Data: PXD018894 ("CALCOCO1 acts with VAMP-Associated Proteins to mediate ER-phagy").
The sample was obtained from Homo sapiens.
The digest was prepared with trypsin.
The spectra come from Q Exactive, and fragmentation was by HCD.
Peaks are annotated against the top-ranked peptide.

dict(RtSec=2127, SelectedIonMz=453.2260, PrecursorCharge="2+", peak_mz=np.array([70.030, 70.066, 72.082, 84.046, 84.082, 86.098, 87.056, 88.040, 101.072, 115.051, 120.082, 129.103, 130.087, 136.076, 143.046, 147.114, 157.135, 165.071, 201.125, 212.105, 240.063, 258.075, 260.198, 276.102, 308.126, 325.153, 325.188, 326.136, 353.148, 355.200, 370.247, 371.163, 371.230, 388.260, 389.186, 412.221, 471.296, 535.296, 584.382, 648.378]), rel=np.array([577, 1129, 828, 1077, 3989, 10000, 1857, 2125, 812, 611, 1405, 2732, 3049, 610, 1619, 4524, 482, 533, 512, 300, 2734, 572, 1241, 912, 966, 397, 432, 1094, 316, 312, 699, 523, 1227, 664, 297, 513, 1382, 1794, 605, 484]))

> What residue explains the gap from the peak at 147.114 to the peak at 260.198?
Gap: 113.084 | Match: leucine or isoleucine (L/I) | Residue mass: 113.084

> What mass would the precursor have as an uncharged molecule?
Mass (neutral) 904.437 Da, computed as (m/z − 1.00728) × 2.

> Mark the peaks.
86.098 = imm. L/I; 147.114 = y1; 84.082 = imm. K-NH3; 130.087 = y1-NH3; 240.063 = b2-H2O; 129.103 = y1-H2O; 88.040 = imm. D; 87.056 = imm. N; 535.296 = y4; 143.046 = b1; 471.296 = y4-CH4SO; 260.198 = y2; 371.230 = y3-NH3; 84.046 = imm. Q-NH3; 276.102 = internal M[Oxidation]Q; 101.072 = imm. Q; 370.247 = y3-H2O; 388.260 = y3; 115.051 = a1; 584.382 = y5-CH4SO; 258.075 = b2; 371.163 = b3; 648.378 = y5; 353.148 = b3-H2O; 389.186 = internal LM[Oxidation]Q

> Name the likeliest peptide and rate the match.
1. [Formyl]-NDLM[Oxidation]QLK | fairly high, 85%
2. something else | very low, 15%

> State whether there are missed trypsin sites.
There are none.

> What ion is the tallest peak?
The peak at m/z 86.098 comes from imm. L/I, that is, the immonium ion of leucine or isoleucine.